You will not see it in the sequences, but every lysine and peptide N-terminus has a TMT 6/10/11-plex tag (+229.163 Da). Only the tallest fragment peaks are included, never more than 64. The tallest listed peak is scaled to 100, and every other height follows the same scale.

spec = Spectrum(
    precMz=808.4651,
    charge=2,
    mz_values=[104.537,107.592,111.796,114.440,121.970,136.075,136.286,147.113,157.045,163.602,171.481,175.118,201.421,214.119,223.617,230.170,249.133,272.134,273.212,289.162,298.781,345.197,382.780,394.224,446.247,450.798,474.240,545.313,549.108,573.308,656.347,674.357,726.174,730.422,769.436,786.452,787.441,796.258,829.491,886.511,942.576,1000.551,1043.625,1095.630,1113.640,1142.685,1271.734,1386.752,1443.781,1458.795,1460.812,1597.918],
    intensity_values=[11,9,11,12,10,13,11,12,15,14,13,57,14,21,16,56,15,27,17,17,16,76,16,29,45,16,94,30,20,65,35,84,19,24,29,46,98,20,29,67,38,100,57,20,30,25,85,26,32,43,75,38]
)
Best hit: DEVTIVNILTNR (99%)
Modifications: only the fixed ones; Formula: C67[13C]4H123N18[15N]O23; Theoretical neutral mass: 1614.9144 Da; Mass error: +0.8 ppm; Explained intensity: 67%; Bonds covered: 10 of 11; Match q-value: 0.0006; Neutral mass: 1614.916 Da; Termini: one end was not made by the enzyme
Labelled peaks: 175.118 (y1) | 214.119 (int(VN)) | 230.170 (intact tag) | 272.134 (y2-NH3) | 289.162 (y2) | 345.197 (b1) | 446.247 (a2) | 474.240 (b2) | 545.313 (a3) | 573.308 (b3) | 656.347 (b4-H2O) | 674.357 (b4) | 730.422 (y6) | 769.436 (b5-H2O) | 787.441 (b5) | 829.491 (y7) | 886.511 (b6) | 942.576 (y8) | 1000.551 (b7) | 1043.625 (y9) | 1095.630 (b8-H2O) | 1113.640 (b8) | 1142.685 (y10) | 1271.734 (y11)

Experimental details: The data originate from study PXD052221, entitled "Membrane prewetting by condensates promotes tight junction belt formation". The sample was prepared from Canis lupus familiaris. Conditions of this sample: strain: MDCK-II. For digestion, trypsin was used. Data were collected on Orbitrap Fusion Lumos.